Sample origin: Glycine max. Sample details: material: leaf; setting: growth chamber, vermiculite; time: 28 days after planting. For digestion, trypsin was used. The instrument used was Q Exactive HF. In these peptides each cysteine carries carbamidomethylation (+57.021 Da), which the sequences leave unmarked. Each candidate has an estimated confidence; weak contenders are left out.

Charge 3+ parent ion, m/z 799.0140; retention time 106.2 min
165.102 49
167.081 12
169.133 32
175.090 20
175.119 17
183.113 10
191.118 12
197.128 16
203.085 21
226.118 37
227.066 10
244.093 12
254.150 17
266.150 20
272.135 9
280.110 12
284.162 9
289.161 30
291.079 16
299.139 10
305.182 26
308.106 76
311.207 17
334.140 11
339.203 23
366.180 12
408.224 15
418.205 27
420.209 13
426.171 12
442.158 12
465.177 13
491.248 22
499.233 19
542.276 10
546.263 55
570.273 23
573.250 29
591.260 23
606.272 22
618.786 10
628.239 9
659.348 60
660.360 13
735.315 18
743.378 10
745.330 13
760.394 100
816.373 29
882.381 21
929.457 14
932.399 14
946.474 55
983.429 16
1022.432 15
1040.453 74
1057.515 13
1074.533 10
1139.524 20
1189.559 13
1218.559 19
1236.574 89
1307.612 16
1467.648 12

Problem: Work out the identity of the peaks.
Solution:
175.090	a2
175.119	y1
203.085	b2
272.135	y2-NH3
289.161	y2
334.140	internal AFD
418.205	y3
442.158	internal DYY
465.177	b4
546.263	y4
628.239	b5
659.348	y5
760.394	y6
946.474	y7
1057.515	y8-NH3
1074.533	y8
1189.559	y9

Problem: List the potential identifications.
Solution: {"MAFDYYASGAEDQWTLQENR": "very high"}
Likely interfering peptide: FCPSVPGALCAPVGTFEDADGTK [z=3] - y3 305.182, b2 308.106, y4 420.209, y5 491.248, b5 591.260, y6 606.272, y7 735.315, b7 745.330, b8 816.373, y8 882.381, b9 929.457, y9 983.429, y10 1040.453, y11 1139.524, y12 1236.574, y13 1307.612, y14 1467.648